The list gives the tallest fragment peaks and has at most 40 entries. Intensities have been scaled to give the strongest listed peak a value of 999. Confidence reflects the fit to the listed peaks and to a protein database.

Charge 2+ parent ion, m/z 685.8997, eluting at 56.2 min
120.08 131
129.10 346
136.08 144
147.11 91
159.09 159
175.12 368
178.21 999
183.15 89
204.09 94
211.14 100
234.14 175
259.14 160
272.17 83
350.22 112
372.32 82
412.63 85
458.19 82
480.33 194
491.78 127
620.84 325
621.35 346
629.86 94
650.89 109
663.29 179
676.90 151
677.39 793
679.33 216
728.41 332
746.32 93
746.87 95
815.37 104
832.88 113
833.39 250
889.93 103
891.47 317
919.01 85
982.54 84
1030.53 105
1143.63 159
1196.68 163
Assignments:
175.12 y(1)
728.41 y(7)
891.47 y(8)
211.14 b(2)
480.33 b(4)
982.54 b(9)
491.78 b(9)++
1196.68 b(11)
259.14 y(2)-NH3
1030.53 y(9)-NH3
1143.63 y(10)-NH3
620.84 y(11)-NH3++
183.15 a(2)
676.90 precursor-H2O++
677.39 precursor-NH3++
136.08 immonium Y
621.35 y(11)-NH3++ M+1
Proposed peptide: IPLRYPNAGLTR
Estimated confidence: probable, 90%
Molecular formula: C62H103N19O16; Bonds covered: 5 of 11; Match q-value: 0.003; From protein: Apolipoprotein(a) (LPA, P14417); Residues: 875-886; Protein's organism: Macaca mulatta; Stretches of unproven order: I1-P2, L3-R4, P6-G9, L10-T11

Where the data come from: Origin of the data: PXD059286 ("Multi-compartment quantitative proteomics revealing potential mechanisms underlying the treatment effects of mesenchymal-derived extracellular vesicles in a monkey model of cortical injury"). The sample was taken from Macaca mulatta. The sample: material: depleted plasma; health: cortical injury of primary motor cortex; time: 14 days after injury (before second infusion). For digestion, trypsin was used. Acquired on Orbitrap Fusion Lumos with HCD.